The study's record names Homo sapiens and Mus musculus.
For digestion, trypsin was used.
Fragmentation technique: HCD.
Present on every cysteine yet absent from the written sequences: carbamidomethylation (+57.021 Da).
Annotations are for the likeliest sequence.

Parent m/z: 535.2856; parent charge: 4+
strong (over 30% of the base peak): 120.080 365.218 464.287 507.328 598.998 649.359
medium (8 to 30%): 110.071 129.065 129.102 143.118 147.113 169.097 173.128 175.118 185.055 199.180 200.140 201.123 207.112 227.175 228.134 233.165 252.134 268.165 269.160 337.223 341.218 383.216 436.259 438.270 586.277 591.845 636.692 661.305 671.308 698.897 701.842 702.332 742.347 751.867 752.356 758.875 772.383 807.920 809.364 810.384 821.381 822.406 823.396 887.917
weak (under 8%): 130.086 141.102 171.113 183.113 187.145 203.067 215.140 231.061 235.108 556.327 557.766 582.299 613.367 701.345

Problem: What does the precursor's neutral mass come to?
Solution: It comes to 2137.113 Da, via (m/z − 1.00728) × 4.

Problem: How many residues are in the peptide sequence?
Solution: 19 residues long.

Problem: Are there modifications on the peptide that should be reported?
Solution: No, there is none to report.

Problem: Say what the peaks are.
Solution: 175.118 (y(1) +R), 383.216 (y(3) +HA), 556.327 (y(9)++), 591.845 (y(10)++ +A), 649.359 (y(11)++ +D), 698.897 (y(12)++ +V), 598.998 (y(16)+++), 636.692 (y(17)+++ +I), 231.061 (b(2) +DD), 671.308 (b(6)), 742.347 (b(7) +A), 772.383 (b(14)++), 203.067 (a(2)), 110.071 (Imm-H), 120.080 (Imm-F)

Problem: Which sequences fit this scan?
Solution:
1) DDIGRNAVDAFRVNVIHAR [high, 99%]

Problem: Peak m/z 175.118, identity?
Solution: m/z 175.118: y(1), the last residue (R), charge 1+.

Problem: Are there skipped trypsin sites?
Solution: 2 in total, after R5 and R12.